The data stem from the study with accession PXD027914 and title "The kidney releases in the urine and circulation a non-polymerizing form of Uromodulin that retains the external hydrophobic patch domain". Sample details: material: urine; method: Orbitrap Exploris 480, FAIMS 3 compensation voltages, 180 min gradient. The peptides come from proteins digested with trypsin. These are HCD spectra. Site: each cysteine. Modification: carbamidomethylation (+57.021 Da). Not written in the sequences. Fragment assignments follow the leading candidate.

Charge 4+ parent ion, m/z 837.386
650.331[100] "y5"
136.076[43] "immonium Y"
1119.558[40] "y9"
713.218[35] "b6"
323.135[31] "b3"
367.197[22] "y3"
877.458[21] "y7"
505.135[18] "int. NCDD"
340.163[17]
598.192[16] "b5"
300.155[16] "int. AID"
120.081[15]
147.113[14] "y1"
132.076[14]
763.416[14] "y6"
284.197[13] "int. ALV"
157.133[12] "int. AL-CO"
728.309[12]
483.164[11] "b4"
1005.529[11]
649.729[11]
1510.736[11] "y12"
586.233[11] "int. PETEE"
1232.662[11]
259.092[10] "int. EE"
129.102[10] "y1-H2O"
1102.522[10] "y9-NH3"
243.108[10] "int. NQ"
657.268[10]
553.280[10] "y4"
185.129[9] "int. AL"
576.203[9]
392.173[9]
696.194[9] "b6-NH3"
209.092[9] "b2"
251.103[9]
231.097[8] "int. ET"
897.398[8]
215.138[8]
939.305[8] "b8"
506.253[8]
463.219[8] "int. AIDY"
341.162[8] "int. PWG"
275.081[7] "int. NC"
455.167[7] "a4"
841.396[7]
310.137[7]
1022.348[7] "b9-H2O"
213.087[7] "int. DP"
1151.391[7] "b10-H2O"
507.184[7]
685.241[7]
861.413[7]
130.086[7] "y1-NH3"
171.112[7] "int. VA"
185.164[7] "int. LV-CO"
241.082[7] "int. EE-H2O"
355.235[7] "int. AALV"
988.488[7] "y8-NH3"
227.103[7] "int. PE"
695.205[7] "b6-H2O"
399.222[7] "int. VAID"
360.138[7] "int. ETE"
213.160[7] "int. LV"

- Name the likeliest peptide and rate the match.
  - (pyro)-QPNCDDPETEEAALVAIDYINQNLPWGYK (confidence 99%)

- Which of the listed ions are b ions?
  b2, b3, b4, b5, b6 and b8.

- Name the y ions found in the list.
  y1, y3, y4, y5, y6, y7, y9 and y12.

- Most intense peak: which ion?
  The peak at m/z 650.331 is y5: the last 5 residues (PWGYK), charge 1+.

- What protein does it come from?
  Alpha-2-HS-glycoprotein (AHSG, P02765), residues 29 to 57.